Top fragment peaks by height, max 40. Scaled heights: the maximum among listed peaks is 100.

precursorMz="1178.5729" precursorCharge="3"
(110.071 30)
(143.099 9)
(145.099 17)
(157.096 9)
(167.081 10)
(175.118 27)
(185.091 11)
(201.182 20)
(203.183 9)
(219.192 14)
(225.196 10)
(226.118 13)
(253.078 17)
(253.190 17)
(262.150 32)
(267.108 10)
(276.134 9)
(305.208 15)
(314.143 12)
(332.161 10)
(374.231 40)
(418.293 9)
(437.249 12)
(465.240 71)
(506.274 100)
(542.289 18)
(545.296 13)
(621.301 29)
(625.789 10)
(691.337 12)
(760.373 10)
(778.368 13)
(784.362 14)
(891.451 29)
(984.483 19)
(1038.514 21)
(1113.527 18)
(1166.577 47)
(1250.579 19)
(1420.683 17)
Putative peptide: [iTRAQ8plex]-C[Carbamidomethyl]PESLFQPSFLGMESVGIHETVYN[Deamidated]SIMR - 99%
Elemental formula: C149[13C]7H241N38[15N]O48S3 | Cleavages seen: 15 of 27 | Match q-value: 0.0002
Ion assignments:
110.071 → imm H
157.096 → internal VG
167.081 → internal PS-18
175.118 → y1
185.091 → internal PS
226.118 → internal QP
267.108 → internal HE
276.134 → internal FQ
332.161 → internal PSF
437.249 → a1
465.240 → b1
506.274 → y4
621.301 → y5
625.789 → y10^2
691.337 → b3
760.373 → y13^2
778.368 → b4
784.362 → y6
891.451 → b5
984.483 → y8
1038.514 → b6
1113.527 → y9
1166.577 → b7
1250.579 → y10
1420.683 → y12

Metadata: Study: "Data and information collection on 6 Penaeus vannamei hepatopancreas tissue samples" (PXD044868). The sample comes from Penaeus vannamei. Digestion protease: trypsin. Spectrometer: Q Exactive HF.